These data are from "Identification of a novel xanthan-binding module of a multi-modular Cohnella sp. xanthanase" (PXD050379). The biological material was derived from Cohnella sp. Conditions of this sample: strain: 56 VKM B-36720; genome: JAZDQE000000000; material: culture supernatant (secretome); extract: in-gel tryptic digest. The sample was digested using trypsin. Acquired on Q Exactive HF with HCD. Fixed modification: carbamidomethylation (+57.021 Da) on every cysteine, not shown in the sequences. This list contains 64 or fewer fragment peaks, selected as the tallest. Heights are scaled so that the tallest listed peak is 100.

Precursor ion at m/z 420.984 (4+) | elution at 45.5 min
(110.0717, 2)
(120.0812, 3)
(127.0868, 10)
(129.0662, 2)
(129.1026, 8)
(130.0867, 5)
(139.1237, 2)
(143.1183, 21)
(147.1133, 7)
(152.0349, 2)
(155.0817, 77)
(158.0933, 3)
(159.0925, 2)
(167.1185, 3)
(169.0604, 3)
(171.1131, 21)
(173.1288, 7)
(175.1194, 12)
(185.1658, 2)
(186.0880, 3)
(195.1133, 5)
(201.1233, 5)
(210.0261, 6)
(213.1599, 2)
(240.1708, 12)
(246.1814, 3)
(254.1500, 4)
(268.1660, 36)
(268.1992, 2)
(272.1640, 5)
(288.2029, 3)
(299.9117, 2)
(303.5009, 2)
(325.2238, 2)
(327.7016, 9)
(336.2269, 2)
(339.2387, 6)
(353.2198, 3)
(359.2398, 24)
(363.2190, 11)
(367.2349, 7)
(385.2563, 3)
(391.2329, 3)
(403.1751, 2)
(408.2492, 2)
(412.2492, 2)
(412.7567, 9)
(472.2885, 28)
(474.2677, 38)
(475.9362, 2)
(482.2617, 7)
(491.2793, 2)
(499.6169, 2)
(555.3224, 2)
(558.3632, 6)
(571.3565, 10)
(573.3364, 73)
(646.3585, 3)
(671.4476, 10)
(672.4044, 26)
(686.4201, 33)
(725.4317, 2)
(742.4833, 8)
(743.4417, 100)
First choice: GQASDIKIHADWIVK (high, 90%)
Theoretical neutral mass: 1679.8995 Da; Share of listed intensity explained: 6%; Bonds covered: 6 of 14; Measured neutral mass: 1679.907 Da; Residues whose order the peaks leave open: G1-Q2, A3-D5, I8-I13
Annotated peaks: 110.07 (imm. H), 129.10 (y1-H2O), 130.09 (y1-NH3), 147.11 (y1), 158.09 (a2), 159.09 (imm. W), 169.06 (b2-NH3), 186.09 (b2), 246.18 (y2), 408.25 (y10^3), 491.28 (y8^2), 555.32 (y9^2)